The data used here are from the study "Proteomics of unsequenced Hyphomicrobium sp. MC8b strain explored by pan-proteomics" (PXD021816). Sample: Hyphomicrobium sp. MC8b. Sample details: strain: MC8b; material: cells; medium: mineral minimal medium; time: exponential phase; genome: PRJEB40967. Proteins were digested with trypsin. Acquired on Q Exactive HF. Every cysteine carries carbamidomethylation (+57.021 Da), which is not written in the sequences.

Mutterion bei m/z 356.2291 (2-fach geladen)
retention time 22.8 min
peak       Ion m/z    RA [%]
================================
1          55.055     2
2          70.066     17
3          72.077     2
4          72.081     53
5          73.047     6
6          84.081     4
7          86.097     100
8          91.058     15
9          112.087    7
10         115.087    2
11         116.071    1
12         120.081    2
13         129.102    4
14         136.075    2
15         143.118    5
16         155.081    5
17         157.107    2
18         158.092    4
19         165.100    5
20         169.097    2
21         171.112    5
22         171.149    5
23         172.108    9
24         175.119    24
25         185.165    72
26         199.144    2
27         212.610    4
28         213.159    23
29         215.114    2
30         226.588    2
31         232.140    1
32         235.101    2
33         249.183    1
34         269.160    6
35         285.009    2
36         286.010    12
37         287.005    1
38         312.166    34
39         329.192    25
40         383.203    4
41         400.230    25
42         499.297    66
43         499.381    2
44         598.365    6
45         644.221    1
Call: LVVAPGR 0.99
Error: -0.4 ppm
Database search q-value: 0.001
From protein: Succinate semialdehyde dehydrogenase (SAMN04488557_1913, A0A1I7NF50)
Residues: 315-321
Precursor neutral mass: 710.444 Da
Peak labels:
175.119 y1 +R
232.140 y2 +G
329.192 y3 +P
400.230 y4 +A
499.297 y5 +V
598.365 y6 +V
213.159 b2 +LV
157.107 y1-H2O
158.092 y1-NH3
215.114 y2-NH3
312.166 y3-NH3
383.203 y4-NH3
185.165 a2
143.118 VA-CO internal
155.081 PG internal
169.097 AP internal
171.112 VA internal
171.149 VV-CO internal
199.144 VV internal
70.066 immonium P
72.081 immonium V
86.097 immonium L/I
112.087 immonium R-NH3